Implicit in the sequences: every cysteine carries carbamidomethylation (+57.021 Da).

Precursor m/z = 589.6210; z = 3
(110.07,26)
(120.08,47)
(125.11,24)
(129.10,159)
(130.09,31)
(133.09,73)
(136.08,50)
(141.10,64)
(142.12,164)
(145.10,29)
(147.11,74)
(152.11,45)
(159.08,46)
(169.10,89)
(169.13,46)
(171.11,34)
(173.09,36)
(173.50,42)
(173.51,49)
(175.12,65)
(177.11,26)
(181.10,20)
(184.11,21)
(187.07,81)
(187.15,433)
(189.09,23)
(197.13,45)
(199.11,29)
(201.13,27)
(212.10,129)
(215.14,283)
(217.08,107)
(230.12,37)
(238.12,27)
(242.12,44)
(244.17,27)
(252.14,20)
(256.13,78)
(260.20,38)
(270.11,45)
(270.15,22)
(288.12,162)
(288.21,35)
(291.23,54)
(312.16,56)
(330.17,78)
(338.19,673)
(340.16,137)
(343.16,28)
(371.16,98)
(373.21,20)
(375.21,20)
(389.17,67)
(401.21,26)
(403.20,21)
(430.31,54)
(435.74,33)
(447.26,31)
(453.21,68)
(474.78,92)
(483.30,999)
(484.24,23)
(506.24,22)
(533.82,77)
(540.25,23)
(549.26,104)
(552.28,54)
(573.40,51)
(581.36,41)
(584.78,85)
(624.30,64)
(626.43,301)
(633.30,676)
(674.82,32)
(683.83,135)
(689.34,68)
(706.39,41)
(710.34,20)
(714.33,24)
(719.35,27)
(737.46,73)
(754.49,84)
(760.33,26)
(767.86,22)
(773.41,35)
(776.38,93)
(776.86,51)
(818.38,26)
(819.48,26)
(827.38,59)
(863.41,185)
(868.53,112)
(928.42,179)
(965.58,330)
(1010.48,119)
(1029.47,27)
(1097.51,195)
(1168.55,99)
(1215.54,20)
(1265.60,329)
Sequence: ITDATPASFSSHVDYR
ID confidence: firm
Alternatives: none found
Formula: C77H115N21O27
Monoisotopic mass: 1765.8271 Da
Precursor error: +7.9 ppm
Matched intensity: 57%
Neutral mass: 1765.841 Da
Order not fixed by the main ion series: none
What each peak is: 175.12 y1, 338.19 y2, 453.21 y3, 552.28 y4, 689.34 y5, 776.38 y6, 863.41 y7, 1010.48 y8, 1097.51 y9, 549.26 y9++, 1168.55 y10, 584.78 y10++, 1265.60 y11, 633.30 y11++, 683.83 y12++, 719.35 y13++, 776.86 y14++, 827.38 y15++, 215.14 b2, 330.17 b3, 401.21 b4, 540.25 y9-H2O++, 624.30 y11-H2O++, 674.82 y12-H2O++, 710.34 y13-H2O++, 767.86 y14-H2O++, 818.38 y15-H2O++, 197.13 b2-H2O, 312.16 b3-H2O, 484.24 b5-H2O, 187.15 a2, 373.21 a4, 141.10 int(PA-CO), 145.10 int(AT-CO), 159.08 int(AS), 169.10 int(PA), 171.11 int(TP-CO), 173.09 int(AT), 181.10 int(TP-H2O), 187.07 int(DA), 189.09 int(TD-CO), 199.11 int(TP), 217.08 int(TD), 238.12 int(PAS-H2O), 252.14 int(ATP-H2O), 256.13 int(PAS), 270.11 int(TDA-H2O), 270.15 int(ATP), 288.12 int(TDA), 389.17 int(TDAT), 403.20 int(PASF), 110.07 immonium H, 120.08 immonium F, 136.08 immonium Y

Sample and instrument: Origin (species): Saccharomyces cerevisiae. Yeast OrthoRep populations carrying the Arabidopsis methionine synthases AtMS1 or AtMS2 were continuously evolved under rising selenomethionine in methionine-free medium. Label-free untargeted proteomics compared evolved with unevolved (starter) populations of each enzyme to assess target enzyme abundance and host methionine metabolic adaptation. The sample: method: nano C18 LC, Orbitrap Fusion DDA, label-free. The proteins underwent trypsin digestion. MS2 fragmentation method: HCD.